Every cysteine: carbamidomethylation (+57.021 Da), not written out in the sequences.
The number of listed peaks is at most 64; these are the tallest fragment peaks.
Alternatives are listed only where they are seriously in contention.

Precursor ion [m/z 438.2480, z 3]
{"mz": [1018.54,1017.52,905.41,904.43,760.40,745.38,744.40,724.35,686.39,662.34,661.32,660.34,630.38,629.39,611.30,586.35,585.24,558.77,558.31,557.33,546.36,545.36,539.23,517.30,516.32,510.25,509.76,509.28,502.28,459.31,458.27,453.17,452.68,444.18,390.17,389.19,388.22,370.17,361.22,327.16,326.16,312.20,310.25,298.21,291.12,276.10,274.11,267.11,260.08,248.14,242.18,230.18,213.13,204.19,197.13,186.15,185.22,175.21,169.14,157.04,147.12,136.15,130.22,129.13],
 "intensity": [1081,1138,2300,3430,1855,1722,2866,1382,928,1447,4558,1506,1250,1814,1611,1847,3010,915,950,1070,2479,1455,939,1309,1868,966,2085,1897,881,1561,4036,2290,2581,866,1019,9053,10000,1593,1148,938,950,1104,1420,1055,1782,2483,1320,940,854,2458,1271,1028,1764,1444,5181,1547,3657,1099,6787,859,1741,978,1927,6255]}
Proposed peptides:
#1 VPVLCDLKPSGK | firm
Modifications: only the fixed ones; Theoretical neutral mass: 1311.7221 Da; Bond coverage: 10 of 11; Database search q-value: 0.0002; Taxon: Trichodesmium erythraeum; Order taken from the database: V1-P2
Assigned peaks: 147.12 is y1, 204.19 is y2, 291.12 is y3, 388.22 is y4, 516.32 is y5, 629.39 is y6, 744.40 is y7, 904.43 is y8, 452.68 is y8++, 1017.52 is y9, 509.76 is y9++, 558.77 is y10++, 197.13 is b2, 129.13 is y1-H2O, 274.11 is y3-NH3, 370.17 is y4-H2O, 546.36 is b10-H2O++, 169.14 is a2, 745.38 is y7 isotope, 905.41 is y8 isotope

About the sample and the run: Species: Trichodesmium erythraeum IMS101. Sample details: strain: IMS101. The digestion used trypsin. The instrument used was Orbitrap Fusion. Fragment masses are of low resolution, good to about 0.5 m/z.